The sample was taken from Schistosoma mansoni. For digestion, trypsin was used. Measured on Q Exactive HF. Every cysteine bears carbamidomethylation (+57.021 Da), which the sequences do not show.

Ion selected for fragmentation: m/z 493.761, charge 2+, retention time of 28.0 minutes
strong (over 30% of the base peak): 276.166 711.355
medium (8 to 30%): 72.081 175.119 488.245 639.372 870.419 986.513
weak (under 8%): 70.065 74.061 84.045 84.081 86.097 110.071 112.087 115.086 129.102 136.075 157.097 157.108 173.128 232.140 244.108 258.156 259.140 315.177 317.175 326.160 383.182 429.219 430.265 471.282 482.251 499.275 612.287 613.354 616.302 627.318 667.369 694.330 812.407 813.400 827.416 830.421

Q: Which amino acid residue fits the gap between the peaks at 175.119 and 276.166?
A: A residue mass of 101.048, that of threonine (T), matches the observed gap of 101.047.

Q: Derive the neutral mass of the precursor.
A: It is 985.507 Da, since (m/z − 1.00728) × 2 gives that value.

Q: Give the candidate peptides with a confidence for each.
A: {"VGWRPDTR": "very high, 98%"}

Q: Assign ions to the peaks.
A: y1 at 175.119; y2 at 276.166; y4 at 488.245; y6 at 830.421; b2 at 157.097; b4 at 499.275; b6 at 711.355; b7 at 812.407; y1-H2O at 157.108; y2-H2O at 258.156; y2-NH3 at 259.140; y5-NH3 at 627.318; y6-NH3 at 813.400; y7-NH3 at 870.419; b4-NH3 at 482.251; b6-NH3 at 694.330; a2 at 129.102; a3 at 315.177; a4 at 471.282; parent at 986.513; int. GW at 244.108; imm(P) at 70.065; imm(V) at 72.081; imm(T) at 74.061; imm(R-NH3) at 112.087

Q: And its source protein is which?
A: Voltage-dependent anion-selective channel,putative (G4M1U8), residues 207 to 214.

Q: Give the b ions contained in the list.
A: b2, b4, b6 and b7.